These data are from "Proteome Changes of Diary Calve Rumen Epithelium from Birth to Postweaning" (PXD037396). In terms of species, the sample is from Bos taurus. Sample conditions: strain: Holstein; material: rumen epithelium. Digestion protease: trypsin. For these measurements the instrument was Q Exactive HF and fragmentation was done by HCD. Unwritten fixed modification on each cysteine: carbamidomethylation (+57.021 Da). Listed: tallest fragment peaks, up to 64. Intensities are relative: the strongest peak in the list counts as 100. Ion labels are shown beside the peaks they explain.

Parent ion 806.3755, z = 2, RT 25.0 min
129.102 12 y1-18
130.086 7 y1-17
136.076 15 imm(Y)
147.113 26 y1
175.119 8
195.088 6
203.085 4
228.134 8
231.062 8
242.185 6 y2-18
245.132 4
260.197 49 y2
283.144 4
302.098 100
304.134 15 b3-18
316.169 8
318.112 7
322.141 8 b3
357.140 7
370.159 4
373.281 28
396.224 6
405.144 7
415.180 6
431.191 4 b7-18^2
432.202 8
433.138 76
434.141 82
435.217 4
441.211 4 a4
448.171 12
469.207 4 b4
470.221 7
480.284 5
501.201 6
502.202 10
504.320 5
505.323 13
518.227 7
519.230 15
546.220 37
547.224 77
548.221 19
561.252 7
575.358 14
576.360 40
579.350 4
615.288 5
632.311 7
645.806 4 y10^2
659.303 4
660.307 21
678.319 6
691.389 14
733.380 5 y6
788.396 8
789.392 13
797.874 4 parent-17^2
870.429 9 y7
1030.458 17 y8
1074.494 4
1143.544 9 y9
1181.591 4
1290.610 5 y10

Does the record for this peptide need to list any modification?
No reportable modification.

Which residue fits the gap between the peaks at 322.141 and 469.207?
The residue matching the gap of 147.066 is phenylalanine (F), residue mass 147.068.

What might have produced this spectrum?
#1 ASYFICHDQETIK	high